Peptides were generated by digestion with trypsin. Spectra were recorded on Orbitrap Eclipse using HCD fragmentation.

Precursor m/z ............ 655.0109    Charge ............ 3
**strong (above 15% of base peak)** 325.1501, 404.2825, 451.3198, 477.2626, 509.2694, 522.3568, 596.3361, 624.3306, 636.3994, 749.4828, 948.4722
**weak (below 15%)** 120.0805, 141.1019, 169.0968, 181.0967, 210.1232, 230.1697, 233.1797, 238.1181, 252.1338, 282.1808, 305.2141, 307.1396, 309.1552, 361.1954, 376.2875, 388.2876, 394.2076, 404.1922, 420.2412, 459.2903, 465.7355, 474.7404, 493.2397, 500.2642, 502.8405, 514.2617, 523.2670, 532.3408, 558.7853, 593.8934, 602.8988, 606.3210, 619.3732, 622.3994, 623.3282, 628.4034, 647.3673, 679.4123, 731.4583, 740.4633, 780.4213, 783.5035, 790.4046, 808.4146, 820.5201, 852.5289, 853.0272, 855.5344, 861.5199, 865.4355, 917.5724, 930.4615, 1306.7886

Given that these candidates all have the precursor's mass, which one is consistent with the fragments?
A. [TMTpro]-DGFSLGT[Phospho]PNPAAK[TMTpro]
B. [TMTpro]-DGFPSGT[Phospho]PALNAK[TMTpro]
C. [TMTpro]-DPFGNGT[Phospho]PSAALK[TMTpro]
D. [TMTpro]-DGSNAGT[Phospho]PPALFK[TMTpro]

The answer is B. Matching b and y ions: 5 for A, 12 for B, 2 for C and 3 for D.

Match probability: 0.99
Peak assignments:
- y1, 451.3198
- y2, 522.3568
- y3, 636.3994
- y4, 749.4828
- y5, 820.5201
- y6, 917.5724
- y6++, 459.2903
- b1, 420.2412
- b2, 477.2626
- b3, 624.3306
- b5, 808.4146
- b6, 865.4355
- y3-NH3, 619.3732
- b3-H2O, 606.3210
- b5-H2O, 790.4046
- b7-H3PO4, 948.4722
- a3, 596.3361
- a5, 780.4213
- int PA-CO, 141.1019
- int PA, 169.0968
- int PAL, 282.1808
- imm F, 120.0805
- intact tag, 305.2141